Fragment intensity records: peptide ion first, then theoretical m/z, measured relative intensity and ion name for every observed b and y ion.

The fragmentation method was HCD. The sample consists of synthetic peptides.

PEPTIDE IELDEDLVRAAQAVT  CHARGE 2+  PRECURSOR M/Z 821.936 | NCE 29
120.066/5 <y1>
219.134/20 <y2>
243.134/100 <b2>
290.171/4 <y3>
356.218/13 <b3>
418.230/7 <y4>
471.245/13 <b4>
542.288/9 <b9++>
577.806/19 <b10++>
600.288/4 <b5>
613.325/14 <b11++>
677.354/39 <b12++>
712.873/32 <b13++>
715.314/12 <b6>
716.405/29 <y7>
762.407/2 <b14++>
815.473/16 <y8>
828.399/5 <b7>
927.467/5 <b8>
928.557/12 <y9>
1043.584/17 <y10>
1083.568/13 <b9>
1154.605/14 <b10>
1172.627/14 <y11>
1225.642/31 <b11>
1287.654/26 <y12>
1353.701/19 <b12>
1400.738/27 <y13>
1424.738/25 <b13>
1529.781/4 <y14>

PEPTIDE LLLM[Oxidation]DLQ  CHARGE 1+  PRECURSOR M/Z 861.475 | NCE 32
147.076/42 <y1>
227.175/100 <b2>
260.160/28 <y2>
340.259/81 <b3>
375.187/11 <y3>
487.295/33 <b4>
522.223/28 <y4>
602.322/86 <b5>
635.307/17 <y5>
715.406/11 <b6>

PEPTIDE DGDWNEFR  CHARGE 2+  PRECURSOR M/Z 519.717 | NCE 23
173.056/25 <b2>
175.119/18 <y1>
288.083/49 <b3>
322.187/42 <y2>
376.180/19 <y5++>
433.693/21 <y6++>
451.230/35 <y3>
462.204/7 <y7++>
474.162/13 <b4>
565.273/100 <y4>
588.205/5 <b5>
717.247/7 <b6>
751.352/74 <y5>
864.316/3 <b7>
866.379/23 <y6>
923.401/2 <y7>

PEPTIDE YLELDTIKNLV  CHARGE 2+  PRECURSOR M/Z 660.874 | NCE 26
118.086/13 <y1>
231.170/15 <y2>
277.155/100 <b2>
345.213/5 <y3>
406.197/75 <b3>
473.308/35 <y4>
519.281/15 <b4>
545.793/25 <b9++>
579.342/7 <y10++>
586.392/13 <y5>
602.335/15 <b10++>
634.308/12 <b5>
687.440/21 <y6>
735.356/13 <b6>
802.467/57 <y7>
848.440/13 <b7>
915.551/54 <y8>
976.535/12 <b8>
1044.594/98 <y9>
1090.578/61 <b9>
1157.678/10 <y10>
1203.662/20 <b10>

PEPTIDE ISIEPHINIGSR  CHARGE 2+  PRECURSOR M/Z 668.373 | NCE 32
175.119/11 <y1>
201.123/21 <b2>
314.207/2 <b3>
319.172/5 <y3>
398.725/19 <y7++>
432.257/2 <y4>
443.250/2 <b4>
447.251/60 <y8++>
511.773/5 <y9++>
540.303/18 <b5>
546.299/16 <y5>
568.315/8 <y10++>
611.831/17 <y11++>
659.383/25 <y6>
677.362/4 <b6>
796.442/12 <y7>
893.495/100 <y8>
1022.538/15 <y9>
1135.622/6 <y10>
1222.654/2 <y11>

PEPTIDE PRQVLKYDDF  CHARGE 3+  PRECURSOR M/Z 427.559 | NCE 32
166.086/100 <y1>
191.614/7 <b3++>
241.148/7 <b4++>
254.161/35 <b2>
281.113/6 <y2>
297.690/2 <b5++>
361.737/8 <b6++>
382.220/41 <b3>
443.269/22 <b7++>
450.229/2 <y7++>
481.288/54 <b4>
500.782/32 <b8++>
558.296/24 <b9++>
594.372/93 <b5>
687.298/13 <y5>
722.467/37 <b6>
800.383/5 <y6>
885.531/3 <b7>
1000.557/2 <b8>

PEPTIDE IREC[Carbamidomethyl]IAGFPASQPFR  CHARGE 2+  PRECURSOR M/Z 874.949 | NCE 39
175.119/100 <y1>
270.192/31 <b2>
399.235/19 <b3>
419.240/47 <y3>
634.331/18 <y5>
800.408/47 <b7>
802.421/72 <y7>
818.407/34 <y14++>
947.477/60 <b8>
949.489/18 <y8>
1006.510/52 <y9>
1077.548/82 <y10>
1190.632/24 <y11>
1202.599/16 <b11>
1330.657/11 <b12>
1350.662/28 <y12>
1479.705/26 <y13>

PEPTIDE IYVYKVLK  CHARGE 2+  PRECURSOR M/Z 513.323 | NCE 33
147.113/15 <y1>
260.197/13 <y2>
277.155/51 <b2>
359.265/21 <y3>
375.250/5 <y6++>
376.223/6 <b3>
456.781/19 <y7++>
487.360/20 <y4>
650.424/60 <y5>
667.381/2 <b5>
749.492/100 <y6>
766.450/17 <b6>
879.534/2 <b7>
912.555/51 <y7>

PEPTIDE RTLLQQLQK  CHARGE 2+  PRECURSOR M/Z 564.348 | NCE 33
147.113/49 <y1>
242.666/3 <b4++>
275.171/18 <y2>
306.695/25 <b5++>
370.724/14 <b6++>
371.240/18 <b3>
388.255/13 <y3>
484.324/48 <b4>
516.314/4 <y4>
612.383/67 <b5>
644.373/4 <y5>
740.441/100 <b6>
757.457/5 <y6>
853.525/71 <b7>
870.541/7 <y7>
981.584/40 <b8>

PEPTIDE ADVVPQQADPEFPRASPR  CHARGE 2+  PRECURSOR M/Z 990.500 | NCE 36
175.119/5 <y1>
187.071/3 <b2>
272.172/2 <y2>
286.140/21 <b3>
359.204/3 <y3>
385.208/2 <b4>
430.241/4 <y4>
528.783/100 <y9++>
610.320/1 <b6>
683.395/2 <y6>
798.400/13 <y14++>
830.463/6 <y7>
897.468/6 <y16++>
1056.558/33 <y9>
1595.792/3 <y14>

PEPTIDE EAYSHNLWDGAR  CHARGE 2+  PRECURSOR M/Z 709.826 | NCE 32
175.119/19 <y1>
201.087/25 <b2>
246.156/2 <y2>
303.178/100 <y3>
364.150/7 <b3>
418.204/20 <y4>
451.182/3 <b4>
484.738/52 <y8++>
528.255/34 <y9++>
587.252/5 <b10++>
588.241/9 <b5>
604.284/50 <y5>
609.786/25 <y10++>
645.305/15 <y11++>
702.284/12 <b6>
717.368/45 <y6>
815.368/13 <b7>
831.411/95 <y7>
968.470/39 <y8>
1001.448/2 <b8>
1055.502/39 <y9>
1116.474/6 <b9>
1218.565/10 <y10>

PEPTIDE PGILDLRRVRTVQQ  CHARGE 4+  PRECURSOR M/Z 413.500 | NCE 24
155.081/2 <b2>
268.166/3 <b3>
381.250/2 <b4>
385.907/100 <y9+++>
496.277/19 <b5>
499.639/2 <y12+++>
502.307/3 <b13+++>
518.646/22 <y13+++>

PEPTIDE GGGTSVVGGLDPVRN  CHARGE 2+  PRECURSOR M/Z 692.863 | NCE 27
133.061/1 <y1>
172.072/1 <b3>
273.119/12 <b4>
289.162/7 <y2>
360.151/6 <b5>
388.230/1 <y3>
459.220/20 <b6>
463.756/3 <y9++>
485.283/47 <y4>
513.291/3 <y10++>
556.807/1 <y11++>
558.288/14 <b7>
600.310/17 <y5>
607.330/1 <y12++>
615.310/3 <b8>
626.836/5 <b14++>
672.331/1 <b9>
713.394/7 <y6>
770.416/22 <y7>
785.415/3 <b10>
827.437/100 <y8>
900.442/6 <b11>
926.505/75 <y9>
1025.574/13 <y10>
1096.563/1 <b13>
1112.606/10 <y11>

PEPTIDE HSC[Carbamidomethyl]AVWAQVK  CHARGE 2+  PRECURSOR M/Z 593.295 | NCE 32
147.113/59 <y1>
225.098/100 <b2>
246.181/54 <y2>
371.160/23 <b6++>
374.240/19 <y3>
385.129/8 <b3>
406.679/27 <b7++>
445.277/37 <y4>
456.166/23 <b4>
555.234/77 <b5>
631.356/44 <y5>
730.425/17 <y6>
741.314/49 <b6>
801.462/24 <y7>
812.351/52 <b7>
940.409/65 <b8>
961.492/67 <y8>
1039.478/15 <b9>
1048.524/91 <y9>